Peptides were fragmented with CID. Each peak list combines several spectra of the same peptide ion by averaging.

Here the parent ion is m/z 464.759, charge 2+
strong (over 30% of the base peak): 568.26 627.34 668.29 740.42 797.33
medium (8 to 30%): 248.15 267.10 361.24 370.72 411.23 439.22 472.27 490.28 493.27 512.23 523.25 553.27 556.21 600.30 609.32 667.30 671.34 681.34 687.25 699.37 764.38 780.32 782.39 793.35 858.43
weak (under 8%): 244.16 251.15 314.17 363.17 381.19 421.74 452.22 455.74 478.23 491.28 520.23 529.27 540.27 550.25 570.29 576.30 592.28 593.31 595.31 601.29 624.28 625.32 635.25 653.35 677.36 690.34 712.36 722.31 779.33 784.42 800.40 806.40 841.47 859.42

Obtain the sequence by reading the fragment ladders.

The precursor has m/z 464.759 and charge 2+, which gives a neutral mass of 927.503 Da.

y-ion ladder, read starting at the C-terminus, from H2O plus a proton (19.018):
y2 248.15: +229.13 = a gap that fits K + T (order open)
y3 361.24: +113.09 = L/I
y4 490.28: +129.04 = E
y5 627.34: +137.06 = H
y6 740.42: +113.08 = L/I
y7 841.47: +101.05 = T
How far from the last y ion to MH+? 87.04 = S

From the N-terminus, the b series, with one proton (1.007) as its origin:
b ion 439.22: +438.21 = unidentified residues
b ion 568.26: +129.04 = E
b ion 681.34: +113.08 = L/I
b ion 782.39: +101.05 = T
Last b -> MH+ - H2O (whole peptide): 128.11 = K

We match the spectrum to STIHEITK, calculated mass 927.503 Da. Caveat: nothing in these steps tells L from I.

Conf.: confident, 99%
What each peak is: y5 627.34, y6 740.42, b5 568.26, b6 681.34, y4 490.28, b4 439.22, b7-H2O 764.38, b7 782.39, internal-HE 267.10, y4-H2O 472.27, y3 361.24, y6^2 370.72, a4 411.23, y5-H2O 609.32, internal-IHEI 493.27, y2 248.15, b5-H2O 550.25, parent-H2O^2 455.74, a5 540.27, internal-IH 251.15, a6 653.35, y4 iso1 491.28, y5^2 314.17, y7 841.47